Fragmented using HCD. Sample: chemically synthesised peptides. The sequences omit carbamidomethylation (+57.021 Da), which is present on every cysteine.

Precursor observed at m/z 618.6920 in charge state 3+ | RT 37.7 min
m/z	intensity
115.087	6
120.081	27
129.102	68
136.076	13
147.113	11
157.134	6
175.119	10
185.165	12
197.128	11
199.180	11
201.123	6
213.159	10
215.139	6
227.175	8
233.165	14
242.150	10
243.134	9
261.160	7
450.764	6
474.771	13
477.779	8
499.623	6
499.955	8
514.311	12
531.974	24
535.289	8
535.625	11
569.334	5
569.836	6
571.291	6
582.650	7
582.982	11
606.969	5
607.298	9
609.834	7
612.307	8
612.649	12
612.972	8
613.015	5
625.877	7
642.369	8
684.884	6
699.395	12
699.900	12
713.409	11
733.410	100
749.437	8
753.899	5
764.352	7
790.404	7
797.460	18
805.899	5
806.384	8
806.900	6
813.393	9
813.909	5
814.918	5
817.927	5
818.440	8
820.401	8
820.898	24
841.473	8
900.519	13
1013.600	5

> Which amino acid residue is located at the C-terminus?
Lysine, i.e. K.

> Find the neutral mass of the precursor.
That works out to 1853.054 Da: (m/z − 1.00728) × 3.

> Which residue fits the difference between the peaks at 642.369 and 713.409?
The match is alanine (A): gap 71.040, residue mass 71.037.

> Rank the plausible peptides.
FLKPVISDIQAQGPGRK
Confidence in the match: 99%

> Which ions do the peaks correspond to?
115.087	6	?
120.081	27	immonium F
129.102	68	y1-H2O
136.076	13	?
147.113	11	y1
157.134	6	?
175.119	10	?
185.165	12	?
197.128	11	?
199.180	11	?
201.123	6	?
213.159	10	?
215.139	6	?
227.175	8	?
233.165	14	a2
242.150	10	?
243.134	9	?
261.160	7	b2
450.764	6	b8^2
474.771	13	?
477.779	8	y9^2
499.623	6	?
499.955	8	?
514.311	12	y5
531.974	24	y15^3
535.289	8	y10^2
535.625	11	?
569.334	5	?
569.836	6	?
571.291	6	?
582.650	7	?
582.982	11	?
606.969	5	?
607.298	9	?
609.834	7	?
612.307	8	?
612.649	12	?
612.972	8	?
613.015	5	precursor-NH3^3
625.877	7	?
642.369	8	y6
684.884	6	y13^2
699.395	12	b13^2
699.900	12	b13^2 13C
713.409	11	y7
733.410	100	y14^2
749.437	8	?
753.899	5	?
764.352	7	?
790.404	7	?
797.460	18	y15^2
805.899	5	?
806.384	8	?
806.900	6	?
813.393	9	?
813.909	5	?
814.918	5	?
817.927	5	?
818.440	8	?
820.401	8	?
820.898	24	?
841.473	8	y8
900.519	13	b8
1013.600	5	b9